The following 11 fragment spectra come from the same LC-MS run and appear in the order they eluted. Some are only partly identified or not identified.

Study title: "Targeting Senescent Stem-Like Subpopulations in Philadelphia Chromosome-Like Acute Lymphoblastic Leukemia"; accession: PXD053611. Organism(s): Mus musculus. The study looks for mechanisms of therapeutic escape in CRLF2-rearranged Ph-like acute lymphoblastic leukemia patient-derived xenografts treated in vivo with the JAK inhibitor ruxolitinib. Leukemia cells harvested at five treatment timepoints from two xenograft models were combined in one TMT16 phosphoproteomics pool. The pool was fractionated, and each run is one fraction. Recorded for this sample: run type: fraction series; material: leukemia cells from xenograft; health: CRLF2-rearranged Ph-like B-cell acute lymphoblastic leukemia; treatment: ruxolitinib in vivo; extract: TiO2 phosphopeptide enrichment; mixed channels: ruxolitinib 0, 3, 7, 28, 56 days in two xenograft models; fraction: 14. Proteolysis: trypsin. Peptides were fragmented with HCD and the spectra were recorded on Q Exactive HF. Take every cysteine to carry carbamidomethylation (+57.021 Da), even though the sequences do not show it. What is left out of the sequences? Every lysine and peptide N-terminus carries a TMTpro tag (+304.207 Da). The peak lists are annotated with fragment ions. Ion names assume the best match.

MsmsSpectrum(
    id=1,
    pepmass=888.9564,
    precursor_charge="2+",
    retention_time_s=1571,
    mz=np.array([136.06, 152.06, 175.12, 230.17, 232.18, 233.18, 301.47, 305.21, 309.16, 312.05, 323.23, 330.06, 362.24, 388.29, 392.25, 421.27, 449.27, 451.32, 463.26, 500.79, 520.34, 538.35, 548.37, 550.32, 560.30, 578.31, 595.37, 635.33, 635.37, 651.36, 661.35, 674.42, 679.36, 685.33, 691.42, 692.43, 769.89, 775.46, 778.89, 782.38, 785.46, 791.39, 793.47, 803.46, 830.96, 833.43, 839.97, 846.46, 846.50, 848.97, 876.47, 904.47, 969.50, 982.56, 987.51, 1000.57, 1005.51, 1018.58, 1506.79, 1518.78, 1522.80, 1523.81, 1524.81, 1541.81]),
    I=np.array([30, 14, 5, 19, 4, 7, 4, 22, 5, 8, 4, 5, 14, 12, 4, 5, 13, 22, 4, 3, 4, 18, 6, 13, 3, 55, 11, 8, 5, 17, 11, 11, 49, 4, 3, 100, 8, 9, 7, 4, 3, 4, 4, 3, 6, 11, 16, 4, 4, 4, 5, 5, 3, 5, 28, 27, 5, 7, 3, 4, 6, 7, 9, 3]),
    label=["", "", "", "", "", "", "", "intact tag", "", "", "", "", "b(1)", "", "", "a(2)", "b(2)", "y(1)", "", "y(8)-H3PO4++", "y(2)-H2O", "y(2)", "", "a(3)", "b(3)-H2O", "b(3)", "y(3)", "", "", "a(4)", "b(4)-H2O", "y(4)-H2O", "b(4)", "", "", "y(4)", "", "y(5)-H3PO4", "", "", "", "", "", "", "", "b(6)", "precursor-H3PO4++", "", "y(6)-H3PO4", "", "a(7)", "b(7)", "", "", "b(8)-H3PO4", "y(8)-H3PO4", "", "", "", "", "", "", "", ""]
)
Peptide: GSETPGAT(+79.97)PGSK
Reliability: confident, 99%

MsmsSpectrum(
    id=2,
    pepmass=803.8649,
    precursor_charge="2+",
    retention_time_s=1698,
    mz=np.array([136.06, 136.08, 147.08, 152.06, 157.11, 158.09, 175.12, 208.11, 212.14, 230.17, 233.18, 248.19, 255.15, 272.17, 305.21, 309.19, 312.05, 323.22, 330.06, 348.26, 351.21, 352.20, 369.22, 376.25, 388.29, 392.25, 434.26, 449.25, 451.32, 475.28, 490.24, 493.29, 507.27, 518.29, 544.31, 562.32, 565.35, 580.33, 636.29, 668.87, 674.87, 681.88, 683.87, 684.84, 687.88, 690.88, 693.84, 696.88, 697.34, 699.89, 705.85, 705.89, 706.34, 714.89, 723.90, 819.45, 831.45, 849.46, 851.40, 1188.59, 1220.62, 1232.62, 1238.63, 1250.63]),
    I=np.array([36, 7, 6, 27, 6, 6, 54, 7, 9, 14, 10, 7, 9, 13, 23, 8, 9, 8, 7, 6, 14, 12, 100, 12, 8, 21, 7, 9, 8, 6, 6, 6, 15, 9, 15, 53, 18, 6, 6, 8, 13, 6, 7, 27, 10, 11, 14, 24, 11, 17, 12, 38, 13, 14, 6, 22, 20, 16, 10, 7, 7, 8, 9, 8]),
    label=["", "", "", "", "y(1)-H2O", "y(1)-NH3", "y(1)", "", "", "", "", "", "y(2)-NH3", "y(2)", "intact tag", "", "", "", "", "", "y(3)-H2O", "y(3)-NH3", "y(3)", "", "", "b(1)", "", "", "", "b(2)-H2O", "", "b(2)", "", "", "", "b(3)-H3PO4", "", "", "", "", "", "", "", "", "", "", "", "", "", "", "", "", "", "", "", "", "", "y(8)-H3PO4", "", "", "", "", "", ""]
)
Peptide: STS(+79.97)PINSS(+79.97)PPR
Reliability: probable, 85%
Alternative assignments: STS(+79.97)PINS(+79.97)SPPR (unlikely, 10%)

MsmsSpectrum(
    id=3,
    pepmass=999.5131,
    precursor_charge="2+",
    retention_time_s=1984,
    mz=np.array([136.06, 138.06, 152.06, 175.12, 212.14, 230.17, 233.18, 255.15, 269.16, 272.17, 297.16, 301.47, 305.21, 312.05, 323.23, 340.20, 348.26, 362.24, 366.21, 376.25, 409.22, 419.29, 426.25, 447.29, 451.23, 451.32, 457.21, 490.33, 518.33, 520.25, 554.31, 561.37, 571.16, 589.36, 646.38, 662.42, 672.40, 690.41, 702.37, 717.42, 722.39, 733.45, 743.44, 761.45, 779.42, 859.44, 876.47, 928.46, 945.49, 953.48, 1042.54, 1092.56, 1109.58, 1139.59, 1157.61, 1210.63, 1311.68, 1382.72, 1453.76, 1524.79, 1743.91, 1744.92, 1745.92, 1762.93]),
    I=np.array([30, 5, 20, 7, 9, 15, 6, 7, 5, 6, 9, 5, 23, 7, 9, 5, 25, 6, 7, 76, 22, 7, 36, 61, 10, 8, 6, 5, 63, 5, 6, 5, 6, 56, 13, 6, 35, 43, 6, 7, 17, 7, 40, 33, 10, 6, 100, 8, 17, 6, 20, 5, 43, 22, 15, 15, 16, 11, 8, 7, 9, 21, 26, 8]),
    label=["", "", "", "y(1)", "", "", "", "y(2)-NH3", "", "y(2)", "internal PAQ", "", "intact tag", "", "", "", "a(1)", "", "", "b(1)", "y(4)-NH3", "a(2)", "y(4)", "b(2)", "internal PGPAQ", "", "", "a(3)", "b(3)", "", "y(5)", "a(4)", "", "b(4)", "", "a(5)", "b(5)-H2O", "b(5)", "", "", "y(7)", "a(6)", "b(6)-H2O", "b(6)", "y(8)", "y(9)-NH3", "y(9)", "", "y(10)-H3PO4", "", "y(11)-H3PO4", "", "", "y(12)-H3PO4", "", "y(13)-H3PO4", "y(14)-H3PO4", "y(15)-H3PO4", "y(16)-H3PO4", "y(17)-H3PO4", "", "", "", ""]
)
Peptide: AAAATAPPS(+79.97)PGPAQPGPR
Reliability: confident, 99%

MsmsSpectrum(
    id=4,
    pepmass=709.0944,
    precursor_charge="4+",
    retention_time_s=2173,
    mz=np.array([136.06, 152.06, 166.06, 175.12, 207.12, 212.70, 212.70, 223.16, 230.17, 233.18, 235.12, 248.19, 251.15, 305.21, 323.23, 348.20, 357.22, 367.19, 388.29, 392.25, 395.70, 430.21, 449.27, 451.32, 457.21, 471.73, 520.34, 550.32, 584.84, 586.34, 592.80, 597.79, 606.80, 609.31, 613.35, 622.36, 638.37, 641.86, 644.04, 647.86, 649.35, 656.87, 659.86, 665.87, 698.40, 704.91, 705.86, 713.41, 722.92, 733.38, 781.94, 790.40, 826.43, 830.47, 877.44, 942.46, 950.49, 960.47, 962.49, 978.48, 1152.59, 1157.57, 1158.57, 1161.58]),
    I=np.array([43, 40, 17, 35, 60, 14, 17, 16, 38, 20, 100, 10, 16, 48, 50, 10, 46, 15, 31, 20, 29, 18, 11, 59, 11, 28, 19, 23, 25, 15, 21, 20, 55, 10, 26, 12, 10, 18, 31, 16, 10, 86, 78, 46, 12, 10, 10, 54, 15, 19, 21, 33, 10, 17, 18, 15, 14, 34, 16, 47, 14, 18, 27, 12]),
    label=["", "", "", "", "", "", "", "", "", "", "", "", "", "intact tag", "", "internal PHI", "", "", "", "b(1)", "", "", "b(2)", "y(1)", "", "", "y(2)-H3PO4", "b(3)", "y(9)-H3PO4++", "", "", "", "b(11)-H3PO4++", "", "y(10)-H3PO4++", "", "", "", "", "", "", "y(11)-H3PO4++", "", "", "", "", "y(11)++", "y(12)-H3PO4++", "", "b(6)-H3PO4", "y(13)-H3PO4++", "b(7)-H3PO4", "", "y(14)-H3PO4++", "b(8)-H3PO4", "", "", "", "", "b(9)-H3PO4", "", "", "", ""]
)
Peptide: SGTGS(+79.97)GGSTPHISGPGPGRPSS(+79.97)K
Reliability: probable, 90%

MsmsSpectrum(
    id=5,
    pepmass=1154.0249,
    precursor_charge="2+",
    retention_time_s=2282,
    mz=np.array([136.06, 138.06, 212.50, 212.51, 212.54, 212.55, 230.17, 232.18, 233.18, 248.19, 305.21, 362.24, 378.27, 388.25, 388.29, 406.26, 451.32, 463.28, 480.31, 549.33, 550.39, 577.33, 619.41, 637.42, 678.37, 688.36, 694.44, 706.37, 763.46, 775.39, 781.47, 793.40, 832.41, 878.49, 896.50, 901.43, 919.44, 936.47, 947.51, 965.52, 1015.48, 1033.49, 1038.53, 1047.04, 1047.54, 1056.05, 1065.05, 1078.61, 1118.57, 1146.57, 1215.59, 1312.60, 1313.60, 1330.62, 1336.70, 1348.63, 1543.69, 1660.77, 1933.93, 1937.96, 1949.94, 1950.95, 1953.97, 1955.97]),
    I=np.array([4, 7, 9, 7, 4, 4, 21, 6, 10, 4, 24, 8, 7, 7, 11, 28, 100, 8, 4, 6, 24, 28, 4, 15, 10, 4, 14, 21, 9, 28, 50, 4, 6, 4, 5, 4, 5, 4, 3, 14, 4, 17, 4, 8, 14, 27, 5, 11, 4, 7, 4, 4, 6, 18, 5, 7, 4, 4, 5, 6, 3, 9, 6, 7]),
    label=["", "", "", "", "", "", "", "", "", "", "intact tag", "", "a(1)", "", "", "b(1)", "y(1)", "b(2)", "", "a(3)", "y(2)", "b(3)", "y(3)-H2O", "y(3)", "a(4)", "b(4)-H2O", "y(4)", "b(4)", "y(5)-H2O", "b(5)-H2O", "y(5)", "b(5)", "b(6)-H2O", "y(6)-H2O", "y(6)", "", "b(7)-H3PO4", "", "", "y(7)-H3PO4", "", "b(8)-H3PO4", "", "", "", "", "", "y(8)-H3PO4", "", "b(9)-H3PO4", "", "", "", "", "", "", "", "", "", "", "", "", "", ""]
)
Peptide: TGNESGS(+79.97)NLS(+79.97)DSGSVK
Reliability: possible, 50%
Alternative assignments: TGNES(+79.97)GSNLS(+79.97)DSGSVK (possible, 40%)

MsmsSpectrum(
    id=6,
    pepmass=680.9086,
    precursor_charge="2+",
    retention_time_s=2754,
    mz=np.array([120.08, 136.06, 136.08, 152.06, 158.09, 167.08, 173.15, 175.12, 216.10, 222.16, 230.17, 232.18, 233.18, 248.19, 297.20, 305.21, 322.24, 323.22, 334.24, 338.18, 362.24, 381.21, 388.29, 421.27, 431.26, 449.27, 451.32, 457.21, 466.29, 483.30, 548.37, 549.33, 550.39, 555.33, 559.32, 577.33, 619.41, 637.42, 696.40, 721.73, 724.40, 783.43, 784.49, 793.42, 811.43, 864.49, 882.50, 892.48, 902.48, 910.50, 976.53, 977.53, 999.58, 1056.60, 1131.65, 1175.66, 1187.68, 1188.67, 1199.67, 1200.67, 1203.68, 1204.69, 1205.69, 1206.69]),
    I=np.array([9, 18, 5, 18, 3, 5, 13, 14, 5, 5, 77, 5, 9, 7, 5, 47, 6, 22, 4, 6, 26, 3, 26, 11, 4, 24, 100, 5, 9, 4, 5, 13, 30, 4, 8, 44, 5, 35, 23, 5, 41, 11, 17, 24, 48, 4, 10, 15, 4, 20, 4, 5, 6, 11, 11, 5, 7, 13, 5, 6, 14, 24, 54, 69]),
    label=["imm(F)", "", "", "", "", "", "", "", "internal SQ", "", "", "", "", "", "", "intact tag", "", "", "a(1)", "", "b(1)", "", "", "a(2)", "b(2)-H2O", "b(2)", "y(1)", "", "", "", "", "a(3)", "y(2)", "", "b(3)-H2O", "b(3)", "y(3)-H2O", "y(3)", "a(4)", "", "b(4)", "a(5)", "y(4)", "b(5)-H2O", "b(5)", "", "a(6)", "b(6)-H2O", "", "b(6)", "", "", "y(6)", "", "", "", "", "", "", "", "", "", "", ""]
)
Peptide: GSQFSVK
Reliability: confident, 99%

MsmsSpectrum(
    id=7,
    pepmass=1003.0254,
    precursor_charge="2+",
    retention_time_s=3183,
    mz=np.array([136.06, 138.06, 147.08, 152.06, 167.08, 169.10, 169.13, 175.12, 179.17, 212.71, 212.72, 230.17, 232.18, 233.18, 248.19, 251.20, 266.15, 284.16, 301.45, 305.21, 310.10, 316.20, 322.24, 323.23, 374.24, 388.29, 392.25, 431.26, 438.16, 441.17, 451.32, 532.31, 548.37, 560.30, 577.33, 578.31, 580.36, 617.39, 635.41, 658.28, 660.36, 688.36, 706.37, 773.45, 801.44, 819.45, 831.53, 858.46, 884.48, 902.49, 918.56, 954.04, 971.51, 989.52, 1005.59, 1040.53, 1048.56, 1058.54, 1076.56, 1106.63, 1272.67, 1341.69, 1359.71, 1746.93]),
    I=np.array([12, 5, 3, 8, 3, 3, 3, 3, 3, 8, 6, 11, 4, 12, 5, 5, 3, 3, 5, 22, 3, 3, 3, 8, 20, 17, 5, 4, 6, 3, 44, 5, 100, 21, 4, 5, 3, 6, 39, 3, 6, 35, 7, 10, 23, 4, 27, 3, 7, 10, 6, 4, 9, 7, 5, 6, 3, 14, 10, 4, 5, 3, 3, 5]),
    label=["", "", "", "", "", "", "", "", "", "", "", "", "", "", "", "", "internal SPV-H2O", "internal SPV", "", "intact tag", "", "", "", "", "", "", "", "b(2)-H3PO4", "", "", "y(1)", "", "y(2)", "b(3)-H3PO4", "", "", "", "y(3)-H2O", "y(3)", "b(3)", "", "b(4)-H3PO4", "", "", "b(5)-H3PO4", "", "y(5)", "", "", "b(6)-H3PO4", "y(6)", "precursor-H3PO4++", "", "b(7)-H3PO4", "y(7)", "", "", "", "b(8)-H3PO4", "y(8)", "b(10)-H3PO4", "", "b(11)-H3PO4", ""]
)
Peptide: S(+79.97)GEQITSSPVSPK
Reliability: confident, 98%

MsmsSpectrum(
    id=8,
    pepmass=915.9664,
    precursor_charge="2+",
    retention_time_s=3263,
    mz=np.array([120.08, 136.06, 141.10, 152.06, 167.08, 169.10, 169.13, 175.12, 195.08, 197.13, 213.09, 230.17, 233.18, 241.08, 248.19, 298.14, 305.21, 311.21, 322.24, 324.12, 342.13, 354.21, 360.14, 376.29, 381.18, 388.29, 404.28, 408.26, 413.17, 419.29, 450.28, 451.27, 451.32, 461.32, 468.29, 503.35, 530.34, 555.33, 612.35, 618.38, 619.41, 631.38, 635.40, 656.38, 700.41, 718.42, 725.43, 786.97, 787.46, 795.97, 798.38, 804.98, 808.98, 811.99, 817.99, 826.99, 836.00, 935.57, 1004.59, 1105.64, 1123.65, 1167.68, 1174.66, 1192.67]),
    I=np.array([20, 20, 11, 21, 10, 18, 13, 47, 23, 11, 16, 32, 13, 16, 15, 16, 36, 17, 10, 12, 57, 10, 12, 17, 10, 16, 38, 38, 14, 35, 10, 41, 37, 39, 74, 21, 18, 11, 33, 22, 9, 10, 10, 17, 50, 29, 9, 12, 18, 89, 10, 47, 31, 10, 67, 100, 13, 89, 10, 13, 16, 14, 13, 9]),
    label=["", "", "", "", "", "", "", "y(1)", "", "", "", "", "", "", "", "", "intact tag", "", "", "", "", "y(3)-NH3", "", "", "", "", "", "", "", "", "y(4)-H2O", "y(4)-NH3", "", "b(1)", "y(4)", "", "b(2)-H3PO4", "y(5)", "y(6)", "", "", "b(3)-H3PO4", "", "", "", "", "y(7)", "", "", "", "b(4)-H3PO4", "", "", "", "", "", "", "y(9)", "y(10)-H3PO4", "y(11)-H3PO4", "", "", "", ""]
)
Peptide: RS(+79.97)TS(+79.97)PIIGSPPVR
Reliability: probable, 90%
Alternative assignments: RST(+79.97)S(+79.97)PIIGSPPVR (unlikely, 10%)

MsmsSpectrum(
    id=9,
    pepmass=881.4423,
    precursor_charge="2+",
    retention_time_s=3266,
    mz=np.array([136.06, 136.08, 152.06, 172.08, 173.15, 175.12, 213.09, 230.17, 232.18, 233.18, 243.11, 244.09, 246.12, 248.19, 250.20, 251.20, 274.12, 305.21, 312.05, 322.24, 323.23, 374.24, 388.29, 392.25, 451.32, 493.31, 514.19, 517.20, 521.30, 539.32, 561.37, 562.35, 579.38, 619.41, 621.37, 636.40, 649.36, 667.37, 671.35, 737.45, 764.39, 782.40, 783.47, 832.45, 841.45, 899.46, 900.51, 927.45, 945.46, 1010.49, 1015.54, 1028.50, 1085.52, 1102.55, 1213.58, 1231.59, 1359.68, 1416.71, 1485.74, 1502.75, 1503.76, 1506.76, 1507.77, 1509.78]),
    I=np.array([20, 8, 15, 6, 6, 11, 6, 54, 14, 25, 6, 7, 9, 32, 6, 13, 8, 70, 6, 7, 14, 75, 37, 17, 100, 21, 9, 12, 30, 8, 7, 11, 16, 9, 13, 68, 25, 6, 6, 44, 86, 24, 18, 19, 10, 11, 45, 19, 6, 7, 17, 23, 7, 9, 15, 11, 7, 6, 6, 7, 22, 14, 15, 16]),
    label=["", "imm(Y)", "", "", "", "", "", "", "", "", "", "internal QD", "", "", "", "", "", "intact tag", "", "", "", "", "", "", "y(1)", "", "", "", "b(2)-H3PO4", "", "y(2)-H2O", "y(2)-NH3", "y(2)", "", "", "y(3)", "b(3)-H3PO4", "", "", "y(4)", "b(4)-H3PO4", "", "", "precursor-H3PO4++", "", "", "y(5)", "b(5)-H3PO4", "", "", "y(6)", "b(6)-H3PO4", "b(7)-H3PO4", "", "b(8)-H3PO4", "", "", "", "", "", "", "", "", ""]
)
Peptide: S(+79.97)FQDYTGQK
Reliability: confident, 99%

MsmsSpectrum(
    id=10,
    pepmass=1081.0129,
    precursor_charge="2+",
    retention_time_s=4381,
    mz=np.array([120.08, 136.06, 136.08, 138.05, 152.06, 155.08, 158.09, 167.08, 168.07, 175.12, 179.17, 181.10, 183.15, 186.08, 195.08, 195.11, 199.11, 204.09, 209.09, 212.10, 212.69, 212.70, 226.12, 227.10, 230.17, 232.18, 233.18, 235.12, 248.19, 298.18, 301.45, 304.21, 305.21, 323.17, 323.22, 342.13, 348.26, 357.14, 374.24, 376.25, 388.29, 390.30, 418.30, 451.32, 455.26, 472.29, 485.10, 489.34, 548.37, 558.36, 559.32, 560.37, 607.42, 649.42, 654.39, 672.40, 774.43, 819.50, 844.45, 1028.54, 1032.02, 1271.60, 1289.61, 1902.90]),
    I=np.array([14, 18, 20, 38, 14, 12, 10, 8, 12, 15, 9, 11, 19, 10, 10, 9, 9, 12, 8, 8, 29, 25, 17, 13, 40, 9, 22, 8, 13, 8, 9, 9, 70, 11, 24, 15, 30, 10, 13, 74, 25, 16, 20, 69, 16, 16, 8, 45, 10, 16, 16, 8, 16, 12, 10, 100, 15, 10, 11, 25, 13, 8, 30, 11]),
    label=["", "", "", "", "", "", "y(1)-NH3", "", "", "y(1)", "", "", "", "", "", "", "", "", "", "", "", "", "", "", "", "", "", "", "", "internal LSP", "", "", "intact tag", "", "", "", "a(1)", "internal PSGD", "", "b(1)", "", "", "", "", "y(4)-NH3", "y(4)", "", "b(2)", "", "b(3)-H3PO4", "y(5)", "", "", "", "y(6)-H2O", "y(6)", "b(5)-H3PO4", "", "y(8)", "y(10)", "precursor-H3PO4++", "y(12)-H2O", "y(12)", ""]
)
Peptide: ALS(+79.97)TDCTPSGDLSPLSR
Reliability: likely, 80%
Alternative assignments: ALST(+79.97)DCTPSGDLSPLSR (unlikely, 20%)

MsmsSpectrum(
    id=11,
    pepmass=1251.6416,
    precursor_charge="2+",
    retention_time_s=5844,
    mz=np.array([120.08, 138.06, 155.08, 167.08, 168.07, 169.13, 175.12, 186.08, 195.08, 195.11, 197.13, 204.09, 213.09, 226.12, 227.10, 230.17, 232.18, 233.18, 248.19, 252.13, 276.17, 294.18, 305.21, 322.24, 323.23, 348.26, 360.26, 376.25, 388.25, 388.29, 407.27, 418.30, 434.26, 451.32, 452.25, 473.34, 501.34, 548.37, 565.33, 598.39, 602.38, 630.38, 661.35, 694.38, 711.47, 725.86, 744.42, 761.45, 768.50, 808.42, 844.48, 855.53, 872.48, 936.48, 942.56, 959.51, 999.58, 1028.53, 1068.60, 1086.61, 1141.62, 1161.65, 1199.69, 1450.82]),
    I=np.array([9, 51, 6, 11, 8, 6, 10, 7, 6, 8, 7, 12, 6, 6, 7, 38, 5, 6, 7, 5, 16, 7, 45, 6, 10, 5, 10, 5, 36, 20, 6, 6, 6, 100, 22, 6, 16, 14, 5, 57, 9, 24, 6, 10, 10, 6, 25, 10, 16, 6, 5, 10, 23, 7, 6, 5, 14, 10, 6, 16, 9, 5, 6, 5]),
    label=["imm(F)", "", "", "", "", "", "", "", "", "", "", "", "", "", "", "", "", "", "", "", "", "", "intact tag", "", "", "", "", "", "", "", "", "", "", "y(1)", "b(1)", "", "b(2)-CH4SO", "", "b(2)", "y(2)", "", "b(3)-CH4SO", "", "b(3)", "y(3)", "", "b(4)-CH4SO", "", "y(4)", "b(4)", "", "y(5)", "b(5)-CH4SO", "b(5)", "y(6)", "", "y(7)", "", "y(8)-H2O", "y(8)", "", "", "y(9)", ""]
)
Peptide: M(+15.99)LENQS(+79.97)SLLSGSSGIFK
Reliability: possible, 60%
Alternative assignments: M(+15.99)LENQSS(+79.97)LLSGSSGIFK (possible, 40%)